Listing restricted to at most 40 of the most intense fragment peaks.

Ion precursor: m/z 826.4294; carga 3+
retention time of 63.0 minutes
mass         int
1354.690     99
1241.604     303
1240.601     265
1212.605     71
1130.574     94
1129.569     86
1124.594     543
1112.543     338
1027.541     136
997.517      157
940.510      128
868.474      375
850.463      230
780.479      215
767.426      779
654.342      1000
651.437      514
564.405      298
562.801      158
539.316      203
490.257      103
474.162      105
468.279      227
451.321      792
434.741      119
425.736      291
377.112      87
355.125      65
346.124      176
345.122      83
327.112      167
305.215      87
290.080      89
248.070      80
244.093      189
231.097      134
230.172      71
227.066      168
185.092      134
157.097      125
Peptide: [TMTpro]-YADLTEDQLPSC[Carbamidomethyl]ESLK[TMTpro]
How sure: confident, 99%
Mods: a TMTpro tag on the N-terminus, carbamidomethylation on C12 and a TMTpro tag on K16
Formula: C95[13C]14H175N21[15N]4O37S
Theoretical neutral mass: 2476.2653 Da
Precursor error: +0.5 ppm
Intensity explained: 88%
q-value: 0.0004
Ion assignments: b3 (654.342), y1 (451.321), b4 (767.426), y7 (1124.594), y3 (651.437), b5 (868.474), b7 (1112.543), b8 13C (1241.604), y2 (564.405), b8 (1240.601), b5-H2O (850.463), b1 (468.279), y4 (780.479), b2 (539.316), int DQ (244.093), int TED (346.124), int PSC[Carbamidomethyl]-H2O (327.112), y7(2+) (562.801), b6 (997.517), y6 (1027.541), int PS (185.092), int TE (231.097), y5 (940.510), int PS-CO (157.097), int PSC[Carbamidomethyl]E (474.162), int C[Carbamidomethyl]E (290.080), whole tag (305.215), int SC[Carbamidomethyl]E (377.112), int PSC[Carbamidomethyl] (345.122), int SC[Carbamidomethyl] (248.070), a8 (1212.605)

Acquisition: The sample comes from Homo sapiens. Experimental condition: material: cells. enzyme=trypsin. Ions fragmented via HCD.